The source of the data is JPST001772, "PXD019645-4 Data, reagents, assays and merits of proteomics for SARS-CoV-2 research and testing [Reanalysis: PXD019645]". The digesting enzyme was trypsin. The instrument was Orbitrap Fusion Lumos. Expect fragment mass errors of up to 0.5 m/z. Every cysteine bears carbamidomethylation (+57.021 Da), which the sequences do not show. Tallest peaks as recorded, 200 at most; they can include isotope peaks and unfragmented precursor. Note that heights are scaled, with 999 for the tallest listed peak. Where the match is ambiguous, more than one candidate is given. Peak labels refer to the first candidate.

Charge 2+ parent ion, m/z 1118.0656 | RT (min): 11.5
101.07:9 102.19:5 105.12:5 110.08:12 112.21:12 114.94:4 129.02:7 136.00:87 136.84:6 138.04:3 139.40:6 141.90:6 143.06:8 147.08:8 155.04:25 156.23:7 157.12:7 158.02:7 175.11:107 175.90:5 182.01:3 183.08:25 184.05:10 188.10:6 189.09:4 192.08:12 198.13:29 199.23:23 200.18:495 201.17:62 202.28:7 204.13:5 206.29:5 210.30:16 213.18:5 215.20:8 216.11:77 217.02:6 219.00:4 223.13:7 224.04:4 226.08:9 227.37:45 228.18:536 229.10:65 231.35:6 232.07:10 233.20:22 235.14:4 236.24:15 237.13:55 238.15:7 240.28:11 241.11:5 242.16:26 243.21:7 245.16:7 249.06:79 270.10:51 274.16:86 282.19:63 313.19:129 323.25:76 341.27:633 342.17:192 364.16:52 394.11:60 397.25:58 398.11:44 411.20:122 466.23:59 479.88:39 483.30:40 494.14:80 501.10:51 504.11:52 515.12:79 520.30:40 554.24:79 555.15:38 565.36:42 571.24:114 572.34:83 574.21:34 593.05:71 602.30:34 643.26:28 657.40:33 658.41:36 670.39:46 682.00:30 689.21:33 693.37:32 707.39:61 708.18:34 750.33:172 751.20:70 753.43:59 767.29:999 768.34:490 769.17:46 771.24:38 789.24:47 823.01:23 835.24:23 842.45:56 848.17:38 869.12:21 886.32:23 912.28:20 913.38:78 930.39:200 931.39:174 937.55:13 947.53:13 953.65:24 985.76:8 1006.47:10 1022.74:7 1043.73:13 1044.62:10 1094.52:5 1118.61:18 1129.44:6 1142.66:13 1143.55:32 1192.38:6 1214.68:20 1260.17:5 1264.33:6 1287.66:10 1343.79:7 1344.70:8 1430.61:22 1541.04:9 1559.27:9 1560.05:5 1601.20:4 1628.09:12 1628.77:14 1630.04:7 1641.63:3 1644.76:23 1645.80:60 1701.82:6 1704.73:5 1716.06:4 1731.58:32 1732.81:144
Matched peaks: 175.11 = y1 | 274.16 = y2 | 411.20 = y3 | 571.24 = y4 | 670.39 = y5 | 767.29 = y6 | 930.39 = y7 | 1644.76 = y14 | 823.01 = y14^2+ | 228.18 = b2 | 341.27 = b3 | 504.11 = b4 | 394.11 = y3-17 | 554.24 = y4-17 | 750.33 = y6-17 | 913.38 = y7-17 | 323.25 = b3-18 | 574.21 = b5-17 | 200.18 = a2 | 313.19 = a3 | 136.00 = immonium Y | 555.15 = y4-17 13C | 751.20 = y6-17 13C | 768.34 = y6 13C
Putative peptide: NLLYSSQSEAVLYPVCHVR
Confidence in the match: very high, 99%
PTMs: only the fixed ones
Monoisotopic mass: 2234.1154 Da
Precursor error: +0.6 ppm
Bond coverage: 11 of 18